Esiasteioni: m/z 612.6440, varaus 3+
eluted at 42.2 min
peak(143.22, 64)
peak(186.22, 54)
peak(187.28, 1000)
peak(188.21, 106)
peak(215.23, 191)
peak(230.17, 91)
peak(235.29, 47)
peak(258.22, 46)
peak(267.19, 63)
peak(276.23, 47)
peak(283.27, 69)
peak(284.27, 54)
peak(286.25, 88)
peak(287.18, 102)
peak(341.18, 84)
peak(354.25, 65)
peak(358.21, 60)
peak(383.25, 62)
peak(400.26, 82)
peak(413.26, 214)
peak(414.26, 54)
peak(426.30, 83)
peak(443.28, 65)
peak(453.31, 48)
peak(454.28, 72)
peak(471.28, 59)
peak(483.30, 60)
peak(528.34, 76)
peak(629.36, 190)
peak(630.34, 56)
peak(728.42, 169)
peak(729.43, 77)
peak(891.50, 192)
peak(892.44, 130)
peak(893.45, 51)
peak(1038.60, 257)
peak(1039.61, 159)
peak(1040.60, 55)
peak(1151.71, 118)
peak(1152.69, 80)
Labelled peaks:
276.23 y2
413.26 y3
528.34 y4
629.36 y5
728.42 y6
891.50 y7
1038.60 y8
1151.71 y9
215.23 b2
286.25 b3
400.26 b4
383.25 b4-NH3
187.28 a2
341.18 y8-H2O^3 or y8-NH3^3
414.26 y3 13C
630.34 y5 13C
729.43 y6 13C
892.44 y7 13C
1039.61 y8 13C
1152.69 y9 13C
Putative peptide: TLANDGLIFYVTDHEK
P(correct): 0.99
Competing matches: nothing close
PTMs: none
Molecular formula: C83H126N20O27
Calculated monoisotopic mass: 1834.9101 Da
Error: +0.0 ppm
Intensity explained: 72%
Cleavages seen: 11 of 15
From protein: Laminin subunit alpha (LOC412663, A0A7M7MR84)
Residues: 3065-3080
Protein's organism: Apis mellifera

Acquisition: The material is from Apis mellifera. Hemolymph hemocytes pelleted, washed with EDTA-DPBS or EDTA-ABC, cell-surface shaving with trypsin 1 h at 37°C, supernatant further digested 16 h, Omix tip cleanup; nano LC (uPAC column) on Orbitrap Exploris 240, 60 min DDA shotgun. Conditions of this sample: material: hemocytes; extract: cell-surface tryptic shaving peptides. The proteins had been digested by trypsin. Instrument = Orbitrap Exploris 240; fragmentation = HCD. Fragment m/z values are accurate only to about 0.5.